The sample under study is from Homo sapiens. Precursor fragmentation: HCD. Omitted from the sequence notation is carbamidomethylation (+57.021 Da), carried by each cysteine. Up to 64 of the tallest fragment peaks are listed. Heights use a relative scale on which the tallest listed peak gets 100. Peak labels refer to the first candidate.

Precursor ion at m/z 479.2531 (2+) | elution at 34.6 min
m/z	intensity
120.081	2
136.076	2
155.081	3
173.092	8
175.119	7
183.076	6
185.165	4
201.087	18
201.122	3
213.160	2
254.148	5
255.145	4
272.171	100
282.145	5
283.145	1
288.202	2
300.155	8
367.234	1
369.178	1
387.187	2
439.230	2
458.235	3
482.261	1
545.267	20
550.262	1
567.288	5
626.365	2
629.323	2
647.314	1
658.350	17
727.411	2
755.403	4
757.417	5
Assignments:
y1	175.119
y2	272.171
y4	458.235
y5	545.267
y6	658.350
y7	757.417
b2	201.087
b3	300.155
y2-NH3	255.145
b2-H2O	183.076
b3-H2O	282.145
b5-H2O	482.261
a2	173.092
internal VL-CO	185.165
internal LS	201.122
internal VL	213.160
internal LSAD	387.187
Peptide matches:
  EAVLSADPR: 0.99
Formula: C40H68N12O15 | Monoisotopic mass: 956.4927 Da | Error: -1.1 ppm | Share of listed intensity explained: 85% | Protein's organism: Homo sapiens | Precursor neutral mass: 956.492 Da | Residues the ladder does not order: E1-A2, A6-D7